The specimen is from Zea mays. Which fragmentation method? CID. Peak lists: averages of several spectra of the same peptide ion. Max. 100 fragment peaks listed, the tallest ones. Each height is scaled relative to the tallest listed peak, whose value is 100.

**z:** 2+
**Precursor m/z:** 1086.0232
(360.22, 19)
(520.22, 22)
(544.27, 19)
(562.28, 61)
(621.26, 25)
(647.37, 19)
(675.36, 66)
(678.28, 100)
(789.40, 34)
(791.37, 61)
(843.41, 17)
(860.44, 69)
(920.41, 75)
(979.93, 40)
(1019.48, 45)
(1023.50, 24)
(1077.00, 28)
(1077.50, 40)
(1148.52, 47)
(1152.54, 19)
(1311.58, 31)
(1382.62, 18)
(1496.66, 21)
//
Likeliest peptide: VLFSDINAYEVELGTDEEK 99%
Formula: C96H147N21O36
Theoretical neutral mass: 2170.0318 Da
Bonds covered: 13 of 18
Order taken from the database: V1-L2, S4-D5, D16-K19
Explained peaks: 678.28 y6; 920.41 y8; 860.44 b8; 675.36 b6; 791.37 y7; 562.28 b5; 1148.52 y10; 1019.48 y9; 1077.50 precursor-NH3++; 979.93 y17++; 789.40 b7; 1311.58 y11; 1077.00 precursor-H2O++; 621.26 y5; 1023.50 b9; 520.22 y4; 1496.66 y13; 647.37 a6; 360.22 b3; 1152.54 b10; 544.27 b5-H2O; 1382.62 y12; 843.41 b8-NH3